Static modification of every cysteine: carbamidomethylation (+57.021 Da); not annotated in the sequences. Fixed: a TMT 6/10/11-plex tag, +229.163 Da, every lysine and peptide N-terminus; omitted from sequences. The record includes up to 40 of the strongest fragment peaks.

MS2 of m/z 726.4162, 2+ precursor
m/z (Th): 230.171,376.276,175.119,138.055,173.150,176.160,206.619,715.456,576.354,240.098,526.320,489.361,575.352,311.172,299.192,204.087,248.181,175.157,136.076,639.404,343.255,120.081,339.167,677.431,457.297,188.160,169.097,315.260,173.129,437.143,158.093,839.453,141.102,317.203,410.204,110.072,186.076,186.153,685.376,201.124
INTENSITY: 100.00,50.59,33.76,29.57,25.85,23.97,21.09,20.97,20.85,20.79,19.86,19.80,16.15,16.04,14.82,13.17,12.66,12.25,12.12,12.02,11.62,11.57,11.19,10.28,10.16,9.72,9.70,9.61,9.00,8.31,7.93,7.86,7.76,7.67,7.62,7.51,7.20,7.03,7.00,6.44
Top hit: INS(ph)LPEIK
How sure: 99%
Modified residues: phosphorylation on S3
Elemental formula: C57[13C]8H113N12[15N]2O20P
Matched intensity: 39%
Bond coverage: 5 of 7
Source protein: E3 ubiquitin-protein ligase RNF139 (RNF139, Q8WU17)
Protein positions: 529-536
Observed mass: 1450.818 Da
Peak annotations: whole tag (230.171), a1 (315.260), b1 (343.255), y1 (376.276), b2 (457.297), y2 (489.361), b3-H3PO4 (526.320), b4-H3PO4 (639.404), precursor-H3PO4++ (677.431), y4 (715.456)

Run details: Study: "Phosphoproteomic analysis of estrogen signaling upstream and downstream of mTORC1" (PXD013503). Sample: Homo sapiens. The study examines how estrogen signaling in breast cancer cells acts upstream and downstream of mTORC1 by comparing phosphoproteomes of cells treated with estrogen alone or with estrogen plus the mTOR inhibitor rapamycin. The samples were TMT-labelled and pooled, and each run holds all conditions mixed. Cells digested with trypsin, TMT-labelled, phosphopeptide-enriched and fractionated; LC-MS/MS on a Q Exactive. Conditions of this sample: strain: MCF-7; material: cells; mixed conditions: estrogen; estrogen plus rapamycin. MS instrument: Q Exactive.